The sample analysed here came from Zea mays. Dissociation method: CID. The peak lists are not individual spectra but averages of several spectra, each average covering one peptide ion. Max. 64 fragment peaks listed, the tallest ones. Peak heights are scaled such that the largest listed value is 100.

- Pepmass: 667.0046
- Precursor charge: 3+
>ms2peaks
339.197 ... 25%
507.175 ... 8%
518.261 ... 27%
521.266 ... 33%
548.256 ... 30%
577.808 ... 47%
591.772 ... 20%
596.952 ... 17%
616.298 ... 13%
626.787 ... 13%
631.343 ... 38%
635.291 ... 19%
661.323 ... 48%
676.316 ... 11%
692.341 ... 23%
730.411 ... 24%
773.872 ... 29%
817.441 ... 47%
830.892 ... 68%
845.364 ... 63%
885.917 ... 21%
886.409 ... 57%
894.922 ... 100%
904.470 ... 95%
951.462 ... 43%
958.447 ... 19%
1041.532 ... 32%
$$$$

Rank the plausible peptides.
PLQNYNDIHSSVLQSQR
Confidence: 0.99

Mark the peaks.
518.261 y4; 631.343 y5; 730.411 y6; 817.441 y7; 904.470 y8; 1041.532 y9; 521.266 y9^2; 577.808 y10^2; 692.341 y12^2; 773.872 y13^2; 830.892 y14^2; 894.922 y15^2; 596.952 y15^3; 951.462 y16^2; 339.197 b3; 616.298 b5; 845.364 b7; 958.447 b8; 548.256 b9^2; 591.772 b10^2; 635.291 b11^2; 885.917 y15-H2O^2; 886.409 y15-NH3^2; 661.323 precursor-NH3^3; 507.175 NYND internal